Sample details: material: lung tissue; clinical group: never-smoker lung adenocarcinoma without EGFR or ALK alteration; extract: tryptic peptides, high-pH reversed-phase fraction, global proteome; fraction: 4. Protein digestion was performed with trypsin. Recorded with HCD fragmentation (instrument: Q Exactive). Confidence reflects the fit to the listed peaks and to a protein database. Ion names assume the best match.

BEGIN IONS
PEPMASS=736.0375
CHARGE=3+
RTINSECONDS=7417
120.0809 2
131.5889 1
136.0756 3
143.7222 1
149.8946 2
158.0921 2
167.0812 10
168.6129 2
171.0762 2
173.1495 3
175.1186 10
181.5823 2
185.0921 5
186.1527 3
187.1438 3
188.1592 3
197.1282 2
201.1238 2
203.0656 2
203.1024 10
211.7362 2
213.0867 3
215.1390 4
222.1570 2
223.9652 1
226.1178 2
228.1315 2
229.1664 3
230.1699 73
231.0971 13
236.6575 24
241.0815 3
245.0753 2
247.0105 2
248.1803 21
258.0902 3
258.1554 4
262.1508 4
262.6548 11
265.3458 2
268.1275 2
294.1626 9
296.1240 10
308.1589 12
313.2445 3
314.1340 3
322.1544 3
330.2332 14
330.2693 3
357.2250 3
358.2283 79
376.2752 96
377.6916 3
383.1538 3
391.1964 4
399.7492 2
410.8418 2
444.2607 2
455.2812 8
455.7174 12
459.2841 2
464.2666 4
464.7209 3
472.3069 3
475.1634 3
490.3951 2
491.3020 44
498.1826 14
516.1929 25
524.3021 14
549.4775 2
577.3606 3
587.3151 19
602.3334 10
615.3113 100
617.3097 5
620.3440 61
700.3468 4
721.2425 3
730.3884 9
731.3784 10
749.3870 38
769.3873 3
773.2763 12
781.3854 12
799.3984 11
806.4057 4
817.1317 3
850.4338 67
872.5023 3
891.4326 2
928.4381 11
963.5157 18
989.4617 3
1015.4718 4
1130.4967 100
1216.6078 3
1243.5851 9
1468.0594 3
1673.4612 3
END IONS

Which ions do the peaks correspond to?
376.2752: y1 +K[+229.1629]
491.3020: y2 +D
620.3440: y3 +E
749.3870: y4 +E
850.4338: y5 +T
963.5157: y6 +I
358.2283: b1 +[+229.1629]-Q
455.2812: b2 +P
615.3113: b3 +C[+57.0215]
799.3984: b5 +PS
928.4381: b6 +E
1015.4718: b7 +S
1130.4967: b8 +D
1243.5851: b9 +I
602.3334: y3-H2O
731.3784: y4-H2O
781.3854: b5-H2O
330.2332: a1
587.3151: a3
167.0812: int PS-H2O
185.0921: int PS
187.1438: int IT-CO
197.1282: int IT-H2O
203.0656: int SD
203.1024: int TE-CO
213.0867: int TE-H2O
215.1390: int IT
231.0971: int TE
245.0753: int ED
258.0902: int PC[+57.0215]
296.1240: int PSE-H2O
314.1340: int PSE
475.1634: int TEED
516.1929: int PSESD
230.1699: intact tag

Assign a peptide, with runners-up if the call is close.
[+229.1629]-QPC[+57.0215]PSESDIITEEDK[+229.1629]
ID confidence: confident
Not ruled out: none

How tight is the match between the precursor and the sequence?
From the calculated m/z, 736.0365, an error of +1.4 ppm follows.

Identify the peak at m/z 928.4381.
m/z 928.4381 corresponds to b6, i.e. the first 6 residues (QPCPSE), charge 1+.